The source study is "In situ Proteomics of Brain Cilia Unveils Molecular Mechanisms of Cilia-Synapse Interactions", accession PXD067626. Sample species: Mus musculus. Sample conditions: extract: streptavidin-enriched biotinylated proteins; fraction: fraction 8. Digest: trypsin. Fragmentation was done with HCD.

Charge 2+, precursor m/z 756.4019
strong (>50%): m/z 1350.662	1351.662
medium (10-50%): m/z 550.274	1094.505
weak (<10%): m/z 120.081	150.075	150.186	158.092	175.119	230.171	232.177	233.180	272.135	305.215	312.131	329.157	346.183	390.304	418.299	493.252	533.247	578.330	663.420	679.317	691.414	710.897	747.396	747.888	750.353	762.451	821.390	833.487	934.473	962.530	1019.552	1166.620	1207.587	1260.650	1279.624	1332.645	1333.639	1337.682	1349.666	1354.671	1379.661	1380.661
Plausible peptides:
1) [TMTpro]-LC[Carbamidomethyl]LAAEGFGNR, 99%
Molecular formula: C59[13C]7H107N17[15N]2O19S; Error: +0.4 ppm; Explained intensity: 37%; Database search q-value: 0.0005; Neutral mass: 1510.789 Da; Residues the ladder does not order: G9-N10
Peak assignments:
550.274	y5
1094.505	y10
418.299	b1
962.530	b6
762.451	b4
821.390	y8
175.119	y1
691.414	b3
833.487	b5
578.330	b2
747.888	prec-NH3 2+
750.353	y7
934.473	y9
1019.552	b7
305.215	tag ion
747.396	prec-H2O 2+
390.304	a1
120.081	imm. F
1166.620	b8
1337.682	b10
329.157	y3-NH3
663.420	a3
533.247	y5-NH3
272.135	y2-NH3
158.092	y1-NH3
679.317	y6
346.183	y3
493.252	y4